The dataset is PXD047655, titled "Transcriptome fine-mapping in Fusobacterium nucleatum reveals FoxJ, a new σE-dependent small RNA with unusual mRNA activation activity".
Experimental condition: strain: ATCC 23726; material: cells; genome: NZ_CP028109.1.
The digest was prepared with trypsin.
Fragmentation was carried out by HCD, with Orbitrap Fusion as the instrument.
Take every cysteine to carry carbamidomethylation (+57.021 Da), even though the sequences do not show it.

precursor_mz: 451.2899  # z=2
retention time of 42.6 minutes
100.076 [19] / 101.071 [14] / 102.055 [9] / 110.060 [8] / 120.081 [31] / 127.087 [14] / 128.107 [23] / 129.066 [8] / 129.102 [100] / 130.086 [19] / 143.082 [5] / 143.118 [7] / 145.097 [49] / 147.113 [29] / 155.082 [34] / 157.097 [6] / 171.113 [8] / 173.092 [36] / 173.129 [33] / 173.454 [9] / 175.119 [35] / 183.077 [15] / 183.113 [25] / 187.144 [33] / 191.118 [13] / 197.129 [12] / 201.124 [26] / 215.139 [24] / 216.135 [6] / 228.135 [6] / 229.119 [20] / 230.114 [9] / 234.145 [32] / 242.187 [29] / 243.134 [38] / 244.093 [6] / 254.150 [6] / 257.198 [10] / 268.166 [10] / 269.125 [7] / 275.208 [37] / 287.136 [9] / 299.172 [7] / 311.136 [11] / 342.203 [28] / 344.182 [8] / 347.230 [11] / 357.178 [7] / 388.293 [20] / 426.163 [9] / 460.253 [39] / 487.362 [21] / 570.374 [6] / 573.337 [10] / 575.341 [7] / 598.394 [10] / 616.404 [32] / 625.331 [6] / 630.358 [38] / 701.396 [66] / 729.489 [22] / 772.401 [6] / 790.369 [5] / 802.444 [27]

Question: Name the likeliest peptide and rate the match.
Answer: ATLEVLKK
Estimated probability: 99%
Close rivals: -

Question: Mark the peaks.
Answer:
- 147.11: y1+
- 275.21: y2+
- 388.29: y3+
- 487.36: y4+
- 616.40: y5+
- 729.49: y6+
- 173.09: b2+
- 129.10: y1-H2O+
- 130.09: y1-NH3+
- 257.20: y2-H2O+
- 598.39: y5-H2O+
- 155.08: b2-H2O+
- 268.17: b3-H2O+
- 145.10: a2+
- 342.20: internal LEV
- 344.18: internal TLE
- 102.06: immonium E

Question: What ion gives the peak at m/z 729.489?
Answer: The ion y6+ gives the peak at m/z 729.489; it corresponds to the last 6 residues (LEVLKK), charge 1+.

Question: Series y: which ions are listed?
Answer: y1, y2, y3, y4, y5 and y6.

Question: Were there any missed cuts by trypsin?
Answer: Cleavage did not occur after K7; the total is 1.

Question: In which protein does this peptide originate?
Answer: glycerophosphodiester phosphodiesterase (glpQ, D5REY0), residues 182 to 189.